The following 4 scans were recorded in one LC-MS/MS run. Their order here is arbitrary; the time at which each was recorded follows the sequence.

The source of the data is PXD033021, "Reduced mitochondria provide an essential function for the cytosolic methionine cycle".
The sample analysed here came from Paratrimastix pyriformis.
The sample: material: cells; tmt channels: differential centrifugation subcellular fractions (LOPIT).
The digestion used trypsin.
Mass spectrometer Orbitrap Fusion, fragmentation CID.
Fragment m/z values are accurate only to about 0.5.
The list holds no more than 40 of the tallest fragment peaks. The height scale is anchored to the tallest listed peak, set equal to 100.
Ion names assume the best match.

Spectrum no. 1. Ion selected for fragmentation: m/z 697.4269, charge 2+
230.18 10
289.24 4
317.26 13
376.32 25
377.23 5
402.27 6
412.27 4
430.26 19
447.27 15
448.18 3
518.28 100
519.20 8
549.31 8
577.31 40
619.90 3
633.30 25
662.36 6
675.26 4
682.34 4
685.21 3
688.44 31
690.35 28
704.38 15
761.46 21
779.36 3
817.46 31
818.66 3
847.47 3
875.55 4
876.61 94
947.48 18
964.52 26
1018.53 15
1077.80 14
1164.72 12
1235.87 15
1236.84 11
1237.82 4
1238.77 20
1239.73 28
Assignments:
  289.24 a1
  317.26 b1 or y4²⁺
  376.32 y1
  377.23 y1 13C
  402.27 a2
  412.27 b2-H2O
  430.26 b2
  447.27 y2
  448.18 y2 13C
  518.28 y3
  519.20 y3 13C
  549.31 a3
  577.31 b3
  633.30 y4
  662.36 a4
  688.44 p-H2O²⁺
  690.35 b4
  704.38 y5
  761.46 b5
  817.46 y6
  876.61 b6
  947.48 b7
  964.52 y7
  1018.53 b8
  1077.80 y8
Possible sequences: {"[+229.1629]-SLFLADAAK[+229.1629]": "99%"}
RT (min): 102.6

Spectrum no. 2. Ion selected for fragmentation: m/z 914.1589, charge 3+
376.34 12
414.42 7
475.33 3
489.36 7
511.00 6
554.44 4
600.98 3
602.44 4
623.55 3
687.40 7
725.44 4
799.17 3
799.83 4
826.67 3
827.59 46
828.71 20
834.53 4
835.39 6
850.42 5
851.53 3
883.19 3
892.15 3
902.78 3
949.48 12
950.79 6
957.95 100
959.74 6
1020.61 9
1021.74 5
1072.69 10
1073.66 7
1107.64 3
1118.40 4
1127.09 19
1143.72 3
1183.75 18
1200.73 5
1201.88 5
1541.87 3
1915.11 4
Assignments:
  376.34 y1
  414.42 y5²⁺
  475.33 b7²⁺
  489.36 y2
  554.44 b9²⁺
  600.98 y9²⁺
  602.44 y3
  687.40 b5
  827.59 y5
  828.71 y5 13C
  835.39 b14²⁺
  850.42 b6
  851.53 b6 13C
  883.19 b15-H2O²⁺
  892.15 b15²⁺
  949.48 b7
  957.95 b16²⁺
  1020.61 b8
  1021.74 b8 13C
  1072.69 y7
  1073.66 y7 13C
  1107.64 b9
  1143.72 y8
  1200.73 y9
Possible sequences: {"[+229.1629]-SLGTVYVASC[+57.0215]C[+57.0215]LGANMPQLLK[+229.1629]": "99%"}
RT (min): 141.4

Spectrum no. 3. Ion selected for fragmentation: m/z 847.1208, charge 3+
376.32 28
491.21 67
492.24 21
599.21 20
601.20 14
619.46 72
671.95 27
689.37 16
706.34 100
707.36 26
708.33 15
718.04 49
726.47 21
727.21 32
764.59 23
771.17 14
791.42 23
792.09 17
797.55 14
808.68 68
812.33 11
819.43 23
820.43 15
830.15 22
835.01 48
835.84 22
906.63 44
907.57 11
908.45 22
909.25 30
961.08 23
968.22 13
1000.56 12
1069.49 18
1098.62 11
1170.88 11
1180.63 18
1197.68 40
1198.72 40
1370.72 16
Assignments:
  376.32 y1
  491.21 y2
  492.24 y2 13C
  599.21 b11²⁺
  619.46 y3
  671.95 y10²⁺
  689.37 y4-NH3
  706.34 y4
  707.36 y4 13C
  727.21 b14-H2O²⁺
  808.68 b15-H2O²⁺
  819.43 y5
  820.43 y5 13C
  906.63 y6
  907.57 y6 13C
  908.45 b17-H2O²⁺
  961.08 b18²⁺
  1069.49 y7
  1098.62 b10
  1170.88 y8
  1197.68 b11
Possible sequences: {"NSTAQQLLELVATTYSLSQDK[+229.1629]": "99%"}
RT (min): 168.3

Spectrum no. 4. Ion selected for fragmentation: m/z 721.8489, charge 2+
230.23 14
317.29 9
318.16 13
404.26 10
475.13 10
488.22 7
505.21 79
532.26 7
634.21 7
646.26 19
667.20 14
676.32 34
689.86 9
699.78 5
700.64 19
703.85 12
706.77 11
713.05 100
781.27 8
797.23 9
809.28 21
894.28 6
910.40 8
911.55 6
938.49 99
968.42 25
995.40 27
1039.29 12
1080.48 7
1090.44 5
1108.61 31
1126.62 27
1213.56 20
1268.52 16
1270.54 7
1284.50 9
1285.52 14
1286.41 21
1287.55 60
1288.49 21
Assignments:
  317.29 b1
  404.26 b2
  475.13 b3
  488.22 y4-NH3
  505.21 y4
  532.26 b4
  634.21 y5
  646.26 b5
  713.05 p-H2O²⁺
  781.27 a6
  797.23 y6
  809.28 b6
  894.28 y7-NH3
  910.40 a7
  938.49 b7
  968.42 y8
  995.40 b8
  1039.29 y9
  1080.48 a9
  1090.44 b9-H2O
  1108.61 b9
  1126.62 y10
  1268.52 b10
Possible sequences: {"[+229.1629]-SSAGNYEGLC[+57.0215]R": "99%"}
RT (min): 52.1